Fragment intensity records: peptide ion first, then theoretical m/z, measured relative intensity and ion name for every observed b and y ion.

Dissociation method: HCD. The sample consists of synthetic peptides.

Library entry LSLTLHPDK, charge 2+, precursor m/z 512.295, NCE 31
147.113 15 y1
201.123 57 b2
248.629 1 y4²⁺
262.140 9 y2
305.171 2 y5²⁺
314.207 3 b3
355.695 9 y6²⁺
359.193 89 y3
412.237 35 y7²⁺
415.255 9 b4
455.753 30 y8²⁺
496.251 37 y4
528.339 2 b5
609.336 31 y5
665.398 7 b6
710.383 98 y6
823.467 85 y7
877.478 3 b8
910.499 100 y8

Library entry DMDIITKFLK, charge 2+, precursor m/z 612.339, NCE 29
147.113 25 y1
247.075 32 b2
260.197 8 y2
362.102 100 b3
375.250 2 y6²⁺
407.265 13 y3
431.792 10 y7²⁺
475.186 20 b4
489.305 23 y8²⁺
535.360 9 y4
554.825 19 y9²⁺
588.270 7 b5
636.408 46 y5
689.317 4 b6
749.492 84 y6
862.576 32 y7
964.481 12 b8
977.603 62 y8
1077.565 8 b9

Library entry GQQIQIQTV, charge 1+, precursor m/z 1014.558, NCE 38
118.086 8 y1
186.087 74 b2
219.134 4 y2
314.146 100 b3
427.230 25 b4
555.289 5 b5
668.373 2 b6

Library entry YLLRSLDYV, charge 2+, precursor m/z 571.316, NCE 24
118.086 24 y1
277.155 23 b2
281.150 32 y2
390.239 2 b3
396.177 4 y3
431.245 13 b7²⁺
489.785 2 y8²⁺
512.777 21 b8²⁺
546.340 6 b4
596.293 1 y5
633.372 2 b5
746.456 17 b6
752.394 10 y6
861.483 100 b7
865.478 55 y7
978.562 7 y8
1024.546 67 b8

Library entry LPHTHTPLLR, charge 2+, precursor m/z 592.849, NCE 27
175.119 3 y1
211.144 3 b2
348.203 6 b3
368.727 1 y6²⁺
419.251 3 y7²⁺
449.251 3 b4
487.780 100 y8²⁺
498.340 4 y4
536.307 26 y9²⁺
586.310 2 b5
599.388 5 y5
687.357 1 b6
736.446 13 y6
837.494 11 y7
897.494 1 b8
974.553 7 y8
1010.578 1 b9
1071.606 1 y9

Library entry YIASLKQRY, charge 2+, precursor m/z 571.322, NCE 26
182.081 1 y1
277.155 40 b2
297.672 1 y4²⁺
338.182 4 y2
348.192 12 b3
354.214 2 y5²⁺
397.730 11 y6²⁺
433.248 80 y7²⁺
435.224 7 b4
466.241 14 y3
480.785 12 b8²⁺
489.790 52 y8²⁺
548.308 3 b5
594.336 27 y4
676.403 1 b6
707.420 14 y5
794.452 33 y6
804.461 2 b7
865.489 100 y7
978.573 3 y8

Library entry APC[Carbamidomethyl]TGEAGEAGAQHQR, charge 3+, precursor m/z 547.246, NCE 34
169.097 37 b2
175.119 31 y1
303.178 29 y2
329.128 37 b3
384.199 65 y7²⁺
440.236 50 y3
477.231 36 y9²⁺
512.750 45 y10²⁺
568.295 29 y4
605.782 64 y12²⁺
616.240 24 b6
639.332 38 y5
656.305 69 y13²⁺
696.354 100 y6
736.321 75 y14²⁺
744.298 34 b8
767.391 65 y7
953.455 66 y9

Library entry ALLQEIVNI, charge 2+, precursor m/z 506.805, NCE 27
132.102 88 y1
185.128 44 b2
246.145 100 y2
298.213 17 b3
426.271 20 b4
555.314 77 b5
668.398 95 b6
767.466 32 b7

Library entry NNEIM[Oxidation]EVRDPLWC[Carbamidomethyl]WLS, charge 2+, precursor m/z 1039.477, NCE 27
219.134 5 y2
229.093 23 b2
358.136 44 b3
405.213 19 y3
471.220 8 b4
565.244 32 y4
618.255 5 b5
664.319 20 b11²⁺
751.323 8 y5
757.359 43 b12²⁺
837.374 100 b13²⁺
846.366 7 b7
930.414 49 b14²⁺
961.460 18 y7
986.956 28 b15²⁺
1002.467 24 b8
1117.494 44 b9
1232.588 26 y9
1327.631 64 b11
1513.710 62 b12
1607.734 12 y12
1673.741 16 b13

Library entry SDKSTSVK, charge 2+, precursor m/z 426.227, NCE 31
147.113 84 y1
203.066 11 b2
325.198 46 y6²⁺
382.711 44 y7²⁺
434.261 18 y4
521.293 100 y5
606.273 15 b6
649.388 65 y6

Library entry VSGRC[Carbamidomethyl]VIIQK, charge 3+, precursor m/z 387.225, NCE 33
147.113 69 y1
187.108 11 b2
275.171 36 y2
280.634 16 b5²⁺
330.168 2 b6²⁺
380.723 1 y6²⁺
388.255 29 y3
400.230 4 b4
487.284 15 y8²⁺
501.340 9 y4
530.800 70 y9²⁺
560.261 100 b5
600.408 2 y5
659.329 12 b6
760.439 9 y6
772.413 7 b7

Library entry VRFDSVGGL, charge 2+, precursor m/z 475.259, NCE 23
132.102 72 y1
189.123 64 y2
246.145 56 y3
256.177 4 b2
303.156 1 b5²⁺
345.213 5 y4
352.690 2 b6²⁺
381.201 7 b7²⁺
403.245 1 b3
409.711 9 b8²⁺
432.245 2 y5
518.272 7 b4
547.272 1 y6
605.304 16 b5
694.341 2 y7
704.373 100 b6
761.394 68 b7
818.416 76 b8
850.442 1 y8

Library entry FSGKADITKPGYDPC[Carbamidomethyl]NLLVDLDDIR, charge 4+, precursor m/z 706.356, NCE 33
175.119 12 y1
235.108 5 b2
288.203 63 y2
403.230 14 y3
420.224 5 b4
423.222 4 y7²⁺
460.898 4 b13³⁺
491.261 6 b5
493.249 3 b14³⁺
518.257 18 y4
606.288 9 b6
622.301 8 b17³⁺
631.341 38 y5
633.330 6 b12²⁺
690.843 60 b13²⁺
719.372 14 b7
731.361 3 b20³⁺
739.370 5 b14²⁺
746.368 88 y6
819.385 19 b15²⁺
820.420 17 b8
845.436 100 y7
863.439 3 y23³⁺
876.406 60 b16²⁺
932.949 21 b17²⁺
948.515 11 b9
958.520 44 y8
989.491 4 b18²⁺
1071.604 4 y9
1185.647 4 y10
1380.679 6 b13

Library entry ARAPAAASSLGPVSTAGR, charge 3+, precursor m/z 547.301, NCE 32
175.119 5 y1
232.140 3 y2
269.658 5 b6²⁺
303.178 5 y3
305.177 29 b7²⁺
344.193 47 y7²⁺
348.693 7 b8²⁺
372.704 12 y8²⁺
392.209 4 b9²⁺
404.225 13 y4
429.246 2 y9²⁺
448.751 1 b10²⁺
467.272 6 b5
477.262 6 b11²⁺
491.257 56 y5
525.788 1 b12²⁺
538.310 22 b6
590.326 18 y6
609.347 23 b7
669.362 3 b15²⁺
687.378 89 y7
696.379 11 b8
744.400 100 y8
783.411 37 b9
857.484 10 y9
896.495 14 b10
944.516 4 y10
953.516 22 b11
1031.548 2 y11